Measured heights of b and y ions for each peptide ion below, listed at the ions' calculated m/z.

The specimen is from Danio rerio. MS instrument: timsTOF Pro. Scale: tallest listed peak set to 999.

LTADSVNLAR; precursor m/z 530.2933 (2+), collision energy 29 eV
mz 774.410 intensity 999 <y7>; mz 845.448 intensity 740 <y8>; mz 473.283 intensity 507 <y4>; mz 659.383 intensity 386 <y6>; mz 946.495 intensity 358 <y9>; mz 572.352 intensity 306 <y5>;
mz 246.156 intensity 153 <y2>; mz 488.235 intensity 131 <b5>; mz 359.240 intensity 99 <y3>; mz 215.139 intensity 77 <b2>; mz 401.203 intensity 61 <b4>

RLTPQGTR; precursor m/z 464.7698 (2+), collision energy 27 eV
mz 558.299 intensity 999 <y5>; mz 653.373 intensity 847 <b6>; mz 754.421 intensity 542 <b7>; mz 461.247 intensity 523 <y4>; mz 333.188 intensity 476 <y3>; mz 772.431 intensity 476 <y7>;
mz 596.352 intensity 342 <b5>; mz 659.347 intensity 295 <y6>; mz 276.167 intensity 228 <y2>; mz 270.192 intensity 219 <b2>; mz 371.240 intensity 95 <b3>; mz 468.293 intensity 86 <b4>

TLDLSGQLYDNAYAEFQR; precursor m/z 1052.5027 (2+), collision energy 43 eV
mz 330.166 intensity 999 <b3>; mz 443.250 intensity 987 <b4>; mz 450.246 intensity 975 <y3>; mz 884.426 intensity 746 <y7>; mz 1113.496 intensity 734 <y9>; mz 1276.559 intensity 698 <y10>;
mz 998.469 intensity 638 <y8>; mz 530.282 intensity 614 <b5>; mz 991.509 intensity 578 <b9>; mz 587.304 intensity 518 <b6>; mz 650.326 intensity 505 <y5>; mz 715.362 intensity 505 <b7>;
mz 303.178 intensity 470 <y2>; mz 1661.755 intensity 289 <y14>; mz 813.389 intensity 144 <y6>; mz 828.446 intensity 120 <b8>; mz 1106.536 intensity 120 <b10>; mz 579.289 intensity 108 <y4>;
mz 1389.643 intensity 108 <y11>

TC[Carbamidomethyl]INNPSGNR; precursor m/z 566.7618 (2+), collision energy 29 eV
mz 758.354 intensity 999 <y7>; mz 346.183 intensity 839 <y3>; mz 530.268 intensity 826 <y5>; mz 871.438 intensity 826 <y8>; mz 375.170 intensity 799 <b3>; mz 644.311 intensity 759 <y6>;
mz 433.215 intensity 400 <y4>; mz 262.086 intensity 306 <b2>; mz 1031.469 intensity 306 <y9>; mz 489.213 intensity 133 <b4>; mz 603.255 intensity 133 <b5>; mz 700.308 intensity 133 <b6>

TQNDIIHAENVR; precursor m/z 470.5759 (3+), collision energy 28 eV
mz 588.310 intensity 999 <y5>; mz 419.730 intensity 513 <y7^2+>; mz 725.369 intensity 490 <y6>; mz 363.188 intensity 454 <y6^2+>; mz 517.273 intensity 376 <y4>; mz 533.786 intensity 215 <y9^2+>;
mz 590.807 intensity 200 <y10^2+>; mz 388.230 intensity 188 <y3>; mz 476.272 intensity 137 <y8^2+>; mz 459.183 intensity 118 <b4>; mz 1066.564 intensity 106 <y9>; mz 447.227 intensity 90 <b8^2+>;
mz 654.836 intensity 86 <y11^2+>; mz 838.453 intensity 86 <y7>; mz 344.156 intensity 39 <b3>; mz 568.770 intensity 35 <b10^2+>

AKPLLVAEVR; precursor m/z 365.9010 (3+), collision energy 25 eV
mz 274.187 intensity 999 <y2>; mz 474.267 intensity 599 <y4>; mz 403.230 intensity 405 <y3>; mz 523.360 intensity 272 <b5>; mz 347.237 intensity 239 <b7^2+>; mz 573.336 intensity 239 <y5>;
mz 686.420 intensity 193 <y6>; mz 297.192 intensity 180 <b3>; mz 799.504 intensity 143 <y7>; mz 410.276 intensity 138 <b4>; mz 622.429 intensity 51 <b6>; mz 896.556 intensity 51 <y8>

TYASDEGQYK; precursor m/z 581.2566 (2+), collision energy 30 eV
mz 336.155 intensity 999 <b3>; mz 897.395 intensity 848 <y8>; mz 310.176 intensity 835 <y2>; mz 265.118 intensity 698 <b2>; mz 624.299 intensity 643 <y5>; mz 739.326 intensity 561 <y6>;
mz 826.358 intensity 506 <y7>; mz 495.256 intensity 370 <y4>; mz 1060.458 intensity 274 <y9>

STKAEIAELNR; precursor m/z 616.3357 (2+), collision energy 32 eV
mz 715.410 intensity 999 <y6>; mz 915.489 intensity 797 <y8>; mz 602.326 intensity 766 <y5>; mz 388.219 intensity 631 <b4>; mz 402.246 intensity 371 <y3>; mz 317.182 intensity 341 <b3>;
mz 630.346 intensity 204 <b6>; mz 531.289 intensity 202 <y4>; mz 289.162 intensity 165 <y2>; mz 1043.584 intensity 165 <y9>; mz 1144.632 intensity 75 <y10>; mz 517.262 intensity 65 <b5>;
mz 701.383 intensity 56 <b7>; mz 943.509 intensity 54 <b9>; mz 830.425 intensity 40 <b8>; mz 844.452 intensity 40 <y7>; mz 1057.552 intensity 37 <b10>

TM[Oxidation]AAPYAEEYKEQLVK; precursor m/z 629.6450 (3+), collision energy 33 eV
mz 748.885 intensity 999 <y12^2+>; mz 1236.647 intensity 596 <y10>; mz 618.827 intensity 449 <y10^2+>; mz 784.404 intensity 409 <y13^2+>; mz 583.309 intensity 363 <y9^2+>; mz 1036.567 intensity 358 <y8>;
mz 320.127 intensity 335 <b3>; mz 249.090 intensity 318 <b2>; mz 391.165 intensity 312 <b4>; mz 819.922 intensity 301 <y14^2+>; mz 488.217 intensity 267 <b5>; mz 616.366 intensity 261 <y5>;
mz 744.461 intensity 255 <y6>; mz 1165.610 intensity 255 <y9>; mz 893.440 intensity 250 <y15^2+>; mz 907.525 intensity 250 <y7>; mz 487.324 intensity 244 <y4>; mz 651.281 intensity 244 <b6>;
mz 851.360 intensity 244 <b8>; mz 359.265 intensity 238 <y3>; mz 1399.710 intensity 238 <y11>; mz 700.359 intensity 199 <y11^2+>; mz 518.787 intensity 170 <y8^2+>; mz 454.266 intensity 165 <y7^2+>;
mz 722.318 intensity 159 <b7>; mz 980.403 intensity 142 <b9>; mz 246.181 intensity 119 <y2>; mz 636.284 intensity 62 <b11^2+>

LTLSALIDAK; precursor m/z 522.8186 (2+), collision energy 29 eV
mz 415.255 intensity 999 <b4>; mz 333.177 intensity 708 <y3>; mz 446.261 intensity 687 <y4>; mz 830.498 intensity 645 <y8>; mz 559.345 intensity 603 <y5>; mz 630.382 intensity 458 <y6>;
mz 717.414 intensity 375 <y7>; mz 931.546 intensity 208 <y9>

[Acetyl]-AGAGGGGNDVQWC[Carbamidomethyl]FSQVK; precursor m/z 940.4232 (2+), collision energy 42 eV
mz 461.272 intensity 999 <y4>; mz 768.371 intensity 604 <y6>; mz 246.181 intensity 406 <y2>; mz 374.240 intensity 406 <y3>; mz 608.340 intensity 347 <y5>; mz 242.114 intensity 342 <b3>;
mz 798.338 intensity 299 <b10>; mz 954.450 intensity 289 <y7>; mz 470.199 intensity 283 <b7>; mz 1082.509 intensity 283 <y8>; mz 1112.476 intensity 267 <b12>; mz 699.269 intensity 256 <b9>;
mz 356.156 intensity 224 <b5>; mz 299.135 intensity 219 <b4>; mz 413.178 intensity 171 <b6>; mz 1410.647 intensity 128 <y11>; mz 584.242 intensity 123 <b8>; mz 1524.690 intensity 118 <y13>;
mz 926.396 intensity 112 <b11>; mz 1296.604 intensity 64 <y10>; mz 1181.577 intensity 48 <y9>

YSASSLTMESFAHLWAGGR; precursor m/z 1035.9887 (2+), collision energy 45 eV
mz 867.458 intensity 999 <y8>; mz 1204.519 intensity 782 <b11>; mz 970.419 intensity 698 <b9>; mz 659.362 intensity 602 <y6>; mz 546.278 intensity 554 <y5>; mz 1057.451 intensity 530 <b10>;
mz 796.421 intensity 493 <y7>; mz 1275.556 intensity 493 <b12>; mz 710.336 intensity 361 <b7>; mz 1014.527 intensity 337 <y9>; mz 496.204 intensity 313 <b5>; mz 1230.601 intensity 313 <y11>;
mz 609.288 intensity 289 <b6>; mz 322.140 intensity 277 <b3>; mz 289.162 intensity 253 <y3>; mz 841.376 intensity 241 <b8>; mz 409.172 intensity 156 <b4>; mz 1101.559 intensity 144 <y10>;
mz 1462.690 intensity 132 <y13>; mz 360.199 intensity 108 <y4>

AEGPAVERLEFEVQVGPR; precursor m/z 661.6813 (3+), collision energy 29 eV
mz 891.979 intensity 999 <y16^2+>; mz 863.468 intensity 420 <y15^2+>; mz 814.941 intensity 339 <y14^2+>; mz 779.423 intensity 331 <y13^2+>; mz 556.320 intensity 326 <y5>; mz 729.889 intensity 296 <y12^2+>;
mz 329.193 intensity 179 <y3>; mz 428.262 intensity 178 <y4>; mz 778.391 intensity 133 <b14^2+>; mz 956.500 intensity 127 <y17^2+>; mz 931.500 intensity 123 <y8>; mz 664.828 intensity 122 <b12^2+>;
mz 655.389 intensity 120 <y6>; mz 784.431 intensity 94 <y7>; mz 462.251 intensity 90 <b9^2+>; mz 466.253 intensity 81 <y8^2+>; mz 392.719 intensity 80 <y7^2+>; mz 258.108 intensity 79 <b3>;
mz 665.367 intensity 79 <y11^2+>; mz 426.198 intensity 64 <b5>; mz 530.775 intensity 61 <y9^2+>; mz 272.172 intensity 60 <y2>; mz 328.198 intensity 60 <y6^2+>; mz 525.267 intensity 58 <b6>;
mz 526.772 intensity 46 <b10^2+>; mz 278.664 intensity 44 <y5^2+>; mz 923.495 intensity 37 <b9>; mz 587.317 intensity 36 <y10^2+>; mz 1199.605 intensity 34 <b11>; mz 600.306 intensity 31 <b11^2+>;
mz 1052.537 intensity 30 <b10>; mz 1173.626 intensity 29 <y10>; mz 405.709 intensity 28 <b8^2+>; mz 355.161 intensity 27 <b4>; mz 201.087 intensity 26 <b2>; mz 1328.648 intensity 19 <b12>;
mz 827.925 intensity 18 <b15^2+>; mz 714.362 intensity 17 <b13^2+>; mz 810.410 intensity 10 <b8>; mz 654.309 intensity 9 <b7>; mz 1060.542 intensity 9 <y9>

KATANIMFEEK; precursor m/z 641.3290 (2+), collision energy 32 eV
mz 730.392 intensity 999 <b7>; mz 599.351 intensity 844 <b6>; mz 372.224 intensity 792 <b4>; mz 1135.545 intensity 758 <b10>; mz 552.266 intensity 740 <y4>; mz 683.307 intensity 740 <y5>;
mz 1082.519 intensity 655 <y9>; mz 405.198 intensity 620 <y3>; mz 877.460 intensity 551 <b8>; mz 981.471 intensity 465 <y8>; mz 276.155 intensity 431 <y2>; mz 910.434 intensity 413 <y7>;
mz 796.391 intensity 344 <y6>; mz 486.267 intensity 190 <b5>; mz 1006.503 intensity 172 <b9>; mz 1153.556 intensity 155 <y10>